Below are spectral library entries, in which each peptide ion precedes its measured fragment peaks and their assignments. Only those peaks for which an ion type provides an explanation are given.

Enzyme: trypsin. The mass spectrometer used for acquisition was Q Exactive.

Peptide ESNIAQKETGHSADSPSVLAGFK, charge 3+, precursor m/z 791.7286
120.081[21] (imm(F))
129.102[100] (y1-H2O)
130.087[17] (y1-NH3)
147.113[26] (y1)
199.072[15] (b2-H2O)
217.082[15] (b2)
294.181[15] (y2)
297.157[12] (internal SNI-H2O)
313.114[38] (b3-H2O)
315.166[14] (internal SNI)
331.125[34] (b3)
351.203[26] (y3)
416.214[12] (internal KETG)
422.241[31] (y4)
426.197[16] (b4-H2O)
535.331[18] (y5)
818.484[16] (y8)
905.512[19] (y9)
1091.567[11] (y11)
1178.600[19] (y12)
Assignment confidence: 0.99

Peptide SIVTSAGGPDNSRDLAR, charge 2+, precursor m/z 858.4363
158.092[7] (y1-NH3)
173.128[78] (a2)
175.119[76] (y1)
183.112[6] (b2-H2O)
201.123[100] (b2)
246.155[10] (y2)
300.192[26] (b3)
359.240[89] (y3)
401.240[9] (b4)
470.260[8] (b5-H2O)
474.269[16] (y4)
522.263[7] (y9++)
541.296[7] (b6-H2O)
550.777[7] (y10++)
579.286[8] (y11++)
614.803[7] (y12++)
658.319[11] (y13++)
700.365[6] (y6-NH3)
708.844[11] (y14++)
758.379[12] (y15++)
814.420[20] (y7-NH3)
831.442[33] (y7)
849.432[29] (precursor-H2O++)
885.428[6] (b10)
1026.493[11] (y9-NH3)
1083.513[14] (y10-NH3)
1140.542[27] (y11-NH3)
1157.551[8] (y11)
1211.578[12] (y12-NH3)
1242.590[7] (b13)
1298.606[16] (y13-NH3)
1357.636[30] (b14)
1399.657[14] (y14-NH3)
1498.721[5] (y15-NH3)
1513.757[7] (a16)
1541.772[9] (b16)
Assignment confidence: 0.99

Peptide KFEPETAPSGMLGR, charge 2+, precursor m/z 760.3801
120.081[48] (imm(F))
158.093[8] (y1-NH3)
175.119[57] (y1)
258.162[8] (b2-H2O)
276.170[12] (b2)
387.203[38] (b3-H2O)
405.215[23] (b3)
700.346[9] (y7-NH3)
717.371[60] (y7)
788.410[20] (y8)
889.456[30] (y9)
1097.536[7] (y11-H2O)
1115.551[100] (y11)
1244.597[14] (y12)
1391.667[14] (y13)
Assignment confidence: 0.99

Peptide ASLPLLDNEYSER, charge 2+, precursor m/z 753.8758
136.076[26] (imm(Y))
141.066[8] (b2-H2O)
158.092[5] (y1-NH3)
159.077[10] (b2)
173.129[10] (internal SL-CO)
175.119[34] (y1)
183.113[6] (internal SL-H2O)
183.149[100] (internal LP-CO)
199.071[6] (internal SE-H2O)
201.123[16] (internal SL)
211.144[73] (internal LP)
216.099[6] (internal NE-CO)
217.081[7] (internal SE)
229.118[12] (internal LD)
244.093[7] (internal NE)
254.150[23] (b3-H2O)
324.229[13] (internal LPL)
351.205[6] (b4-H2O)
359.119[6] (internal DNE)
391.197[12] (y3)
439.256[18] (internal PLLD)
554.256[28] (y4)
618.300[18] (y10++)
683.299[12] (y5)
780.311[6] (y6-NH3)
797.342[66] (y6)
895.337[6] (y7-NH3)
912.368[68] (y7)
1025.453[89] (y8)
1138.539[37] (y9)
1235.590[61] (y10)
Assignment confidence: 0.99

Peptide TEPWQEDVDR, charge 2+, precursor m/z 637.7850
159.091[35] (imm(W))
175.119[92] (y1)
203.102[69] (a2)
213.087[16] (b2-H2O)
231.097[37] (b2)
273.119[10] (y2-NH3)
389.215[52] (y3)
412.197[15] (internal PWQ)
504.241[30] (y4)
522.740[18] (y8++)
633.282[48] (y5)
743.329[25] (y6-H2O)
744.315[46] (y6-NH3)
761.342[100] (y6)
947.421[69] (y7)
1044.476[60] (y8)
Assignment confidence: 0.99